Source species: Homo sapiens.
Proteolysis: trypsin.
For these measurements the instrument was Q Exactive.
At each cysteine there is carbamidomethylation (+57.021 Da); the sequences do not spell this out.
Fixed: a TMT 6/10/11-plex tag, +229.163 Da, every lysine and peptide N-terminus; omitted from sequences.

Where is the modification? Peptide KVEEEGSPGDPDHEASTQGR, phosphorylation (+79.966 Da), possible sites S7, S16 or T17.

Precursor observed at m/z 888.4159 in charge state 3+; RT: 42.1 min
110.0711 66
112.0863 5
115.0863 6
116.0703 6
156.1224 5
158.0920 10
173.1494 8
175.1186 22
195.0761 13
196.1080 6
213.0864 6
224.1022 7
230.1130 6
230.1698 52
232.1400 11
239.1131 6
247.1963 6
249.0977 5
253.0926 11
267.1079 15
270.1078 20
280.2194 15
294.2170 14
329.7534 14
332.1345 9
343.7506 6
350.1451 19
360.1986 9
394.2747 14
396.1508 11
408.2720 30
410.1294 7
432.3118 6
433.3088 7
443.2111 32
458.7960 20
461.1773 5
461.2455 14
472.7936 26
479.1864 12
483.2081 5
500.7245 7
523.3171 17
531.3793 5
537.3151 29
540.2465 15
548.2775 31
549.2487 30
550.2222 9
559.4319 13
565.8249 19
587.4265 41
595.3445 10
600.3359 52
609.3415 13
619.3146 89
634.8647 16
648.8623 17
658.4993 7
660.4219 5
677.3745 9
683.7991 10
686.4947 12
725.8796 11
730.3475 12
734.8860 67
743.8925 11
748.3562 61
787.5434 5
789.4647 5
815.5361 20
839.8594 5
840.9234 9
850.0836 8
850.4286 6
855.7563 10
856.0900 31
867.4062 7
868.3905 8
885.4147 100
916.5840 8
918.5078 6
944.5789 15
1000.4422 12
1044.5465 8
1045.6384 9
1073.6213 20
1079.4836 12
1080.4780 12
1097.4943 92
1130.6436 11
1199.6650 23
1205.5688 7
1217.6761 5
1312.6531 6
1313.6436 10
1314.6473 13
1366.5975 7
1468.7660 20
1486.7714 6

The site turns out to be S7: KVEEEGS(ph)PGDPDHEASTQGR. The observation of y6 at 619.3146, y8 at 885.4147 and y10 at 1097.4943 is consistent with S7 and inconsistent with S16. Compatible with y6 at 619.3146, y8 at 885.4147 and y10 at 1097.4943: S7. Not compatible: T17.

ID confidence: 0.99
Marked peaks: {"110.07": "imm H", "112.09": "imm R-17", "158.09": "y1-17", "175.12": "y1", "213.09": "int DP", "230.11": "int TQ", "230.17": "tag ion", "232.14": "y2", "239.11": "int HE-28", "249.10": "int HE-18", "253.09": "int DH", "267.11": "int HE", "270.11": "int PGD", "294.22": "b1^2", "343.75": "b2^2", "350.15": "int PDH", "360.20": "y3", "408.27": "b3^2", "443.21": "y8^2", "461.25": "y4", "472.79": "b4^2", "479.19": "int PDHE", "500.72": "y9^2", "537.32": "b5^2", "540.25": "y10-18^2", "548.28": "y5", "549.25": "y10^2", "550.22": "int PDHEA", "559.43": "a1", "565.82": "b6^2", "587.43": "b1", "600.34": "b7-98^2", "619.31": "y6", "648.86": "b8-98^2", "658.50": "a2", "677.37": "b9-98^2", "683.80": "y13^2", "686.49": "b2", "730.35": "y7-18", "734.89": "b10-98^2", "748.36": "y7", "787.54": "a3", "815.54": "b3", "840.92": "b12-98^2", "855.76": "prec-98^3", "867.41": "y8-18", "868.39": "y8-17", "885.41": "y8", "916.58": "a4", "944.58": "b4", "1000.44": "y9", "1073.62": "b5", "1079.48": "y10-18", "1080.48": "y10-18 13C", "1097.49": "y10", "1130.64": "b6", "1199.67": "b7-98", "1366.60": "y13", "1468.77": "b10-98"}